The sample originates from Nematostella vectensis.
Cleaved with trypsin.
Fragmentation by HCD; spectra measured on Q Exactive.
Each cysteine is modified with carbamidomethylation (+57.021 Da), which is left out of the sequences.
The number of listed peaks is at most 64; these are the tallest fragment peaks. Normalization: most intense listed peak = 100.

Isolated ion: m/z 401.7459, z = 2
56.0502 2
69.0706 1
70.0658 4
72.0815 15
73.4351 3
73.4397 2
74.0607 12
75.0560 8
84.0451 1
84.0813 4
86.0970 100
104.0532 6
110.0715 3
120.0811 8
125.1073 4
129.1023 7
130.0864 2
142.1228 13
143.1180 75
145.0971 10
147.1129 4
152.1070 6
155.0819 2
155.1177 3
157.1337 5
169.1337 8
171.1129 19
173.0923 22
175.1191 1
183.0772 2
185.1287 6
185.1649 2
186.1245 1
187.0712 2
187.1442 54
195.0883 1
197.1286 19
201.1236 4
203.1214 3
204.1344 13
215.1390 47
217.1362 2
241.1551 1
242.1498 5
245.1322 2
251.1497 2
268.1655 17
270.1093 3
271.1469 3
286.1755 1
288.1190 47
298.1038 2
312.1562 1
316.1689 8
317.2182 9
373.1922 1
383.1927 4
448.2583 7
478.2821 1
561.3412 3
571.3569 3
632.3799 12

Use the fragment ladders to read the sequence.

The precursor is at m/z 401.7459, its charge is 2+, and its neutral mass is 801.477 Da.

With water plus a proton (19.018) as the starting point, the y ladder from the C-terminus reads:
y1 147.1129: +128.0951 = K
y2 204.1344: +57.0215 = G
y3 317.2182: +113.0838 = L/I
y4 448.2583: +131.0401 = M
y5 561.3412: +113.0829 = L/I
y6 632.3799: +71.0387 = A
Final y -> MH+: 170.10 = a gap that fits A + V, or G + L/I (order open)

b series, read from the N-terminus, starting from a proton (1.007):
b2 171.1129: +170.1056 = a gap that fits A + V, or G + L/I (order open)
b3 242.1498: +71.0369 = A

Putting the steps together: [170.1056 Da]ALMLGK. This is not a full sequence. Read L as L or I.

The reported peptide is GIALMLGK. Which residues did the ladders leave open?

- GI: calculated 170.106, observed 170.1056
Total: 801.478 Da calculated, 801.477 Da from the precursor.

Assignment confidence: 99%
Peak annotations: immonium K-NH3 (84.0813), immonium L/I (86.0970), immonium M (104.0532), y1-H2O (129.1023), y1-NH3 (130.0864), a2 (143.1180), y1 (147.1129), int IA-CO (157.1337), b2 (171.1129), int IA (185.1287), y2-H2O (186.1245), y2 (204.1344), int LM-CO (217.1362), b3 (242.1498), int LM (245.1322), int ALM (316.1689), y3 (317.2182), y4 (448.2583), y5 (561.3412), y6 (632.3799)